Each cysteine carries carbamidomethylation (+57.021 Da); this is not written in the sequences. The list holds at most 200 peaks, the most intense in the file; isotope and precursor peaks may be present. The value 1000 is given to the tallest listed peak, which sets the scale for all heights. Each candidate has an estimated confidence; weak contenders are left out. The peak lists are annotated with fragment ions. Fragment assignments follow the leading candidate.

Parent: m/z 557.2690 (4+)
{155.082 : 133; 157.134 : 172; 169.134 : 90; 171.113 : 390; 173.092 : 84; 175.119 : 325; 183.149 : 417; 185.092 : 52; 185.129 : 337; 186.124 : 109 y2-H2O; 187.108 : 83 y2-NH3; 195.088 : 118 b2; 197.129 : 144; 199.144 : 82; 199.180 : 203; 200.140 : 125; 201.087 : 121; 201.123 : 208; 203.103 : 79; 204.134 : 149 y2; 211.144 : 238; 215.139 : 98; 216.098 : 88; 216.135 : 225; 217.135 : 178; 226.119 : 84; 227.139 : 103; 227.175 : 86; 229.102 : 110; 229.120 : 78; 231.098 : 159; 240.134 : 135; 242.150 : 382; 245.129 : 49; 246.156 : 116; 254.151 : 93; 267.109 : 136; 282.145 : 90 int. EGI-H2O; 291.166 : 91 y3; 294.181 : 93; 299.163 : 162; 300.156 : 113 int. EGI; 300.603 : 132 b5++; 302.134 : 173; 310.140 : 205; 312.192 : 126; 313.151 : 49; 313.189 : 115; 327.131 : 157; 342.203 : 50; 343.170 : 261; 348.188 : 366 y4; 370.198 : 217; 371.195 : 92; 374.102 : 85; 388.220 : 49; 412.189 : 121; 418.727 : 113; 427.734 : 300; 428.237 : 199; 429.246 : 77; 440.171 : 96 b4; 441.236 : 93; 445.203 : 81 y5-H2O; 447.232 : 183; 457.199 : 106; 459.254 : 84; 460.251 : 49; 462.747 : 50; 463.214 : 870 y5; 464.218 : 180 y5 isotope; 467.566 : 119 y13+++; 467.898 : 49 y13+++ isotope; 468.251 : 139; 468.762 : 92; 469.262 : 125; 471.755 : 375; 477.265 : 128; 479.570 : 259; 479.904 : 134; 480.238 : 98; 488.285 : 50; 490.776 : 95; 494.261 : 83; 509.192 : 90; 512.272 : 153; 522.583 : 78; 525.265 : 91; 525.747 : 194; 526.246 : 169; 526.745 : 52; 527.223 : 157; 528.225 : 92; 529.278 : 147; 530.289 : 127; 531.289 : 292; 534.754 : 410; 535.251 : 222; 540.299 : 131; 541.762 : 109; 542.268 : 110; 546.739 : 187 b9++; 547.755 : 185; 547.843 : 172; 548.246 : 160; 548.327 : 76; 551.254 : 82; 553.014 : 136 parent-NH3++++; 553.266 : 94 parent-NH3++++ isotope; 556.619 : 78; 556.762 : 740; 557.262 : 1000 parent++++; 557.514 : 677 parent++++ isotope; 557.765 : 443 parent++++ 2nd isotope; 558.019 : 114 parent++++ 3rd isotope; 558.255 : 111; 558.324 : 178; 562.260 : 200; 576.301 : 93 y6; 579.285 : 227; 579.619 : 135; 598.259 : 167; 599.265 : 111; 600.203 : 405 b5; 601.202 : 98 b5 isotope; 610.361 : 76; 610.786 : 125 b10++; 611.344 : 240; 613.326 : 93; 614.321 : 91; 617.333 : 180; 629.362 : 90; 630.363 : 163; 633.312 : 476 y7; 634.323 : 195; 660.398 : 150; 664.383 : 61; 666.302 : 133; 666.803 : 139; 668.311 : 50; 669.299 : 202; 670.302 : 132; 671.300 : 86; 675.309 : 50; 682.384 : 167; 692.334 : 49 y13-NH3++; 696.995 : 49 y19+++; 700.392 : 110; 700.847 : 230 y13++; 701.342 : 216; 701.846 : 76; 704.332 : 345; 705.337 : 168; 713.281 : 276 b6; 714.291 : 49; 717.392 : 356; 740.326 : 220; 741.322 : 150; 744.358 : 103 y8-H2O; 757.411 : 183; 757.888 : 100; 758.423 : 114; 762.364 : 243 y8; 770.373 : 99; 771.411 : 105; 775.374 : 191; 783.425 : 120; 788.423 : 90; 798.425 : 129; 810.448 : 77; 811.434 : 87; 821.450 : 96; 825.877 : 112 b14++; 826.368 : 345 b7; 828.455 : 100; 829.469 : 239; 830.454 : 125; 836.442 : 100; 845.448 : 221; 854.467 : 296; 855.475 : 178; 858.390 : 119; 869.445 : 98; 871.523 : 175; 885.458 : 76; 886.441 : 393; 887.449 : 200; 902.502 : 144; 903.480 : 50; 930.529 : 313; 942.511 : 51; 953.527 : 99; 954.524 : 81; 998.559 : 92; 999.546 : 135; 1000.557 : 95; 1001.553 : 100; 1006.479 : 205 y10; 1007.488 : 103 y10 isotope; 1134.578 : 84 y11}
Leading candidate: HGMNCLLHEKPFEGIN(deam)GSGK
Confidence in the match: 0.99
Mods: deamidation on N16
Calculated mass: 2225.0358 Da
Error: +5.0 ppm
Share of listed intensity explained: 26%
Neutral mass: 2225.047 Da

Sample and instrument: Cleavage enzyme: trypsin. Instrument: Q Exactive (fragmentation by HCD).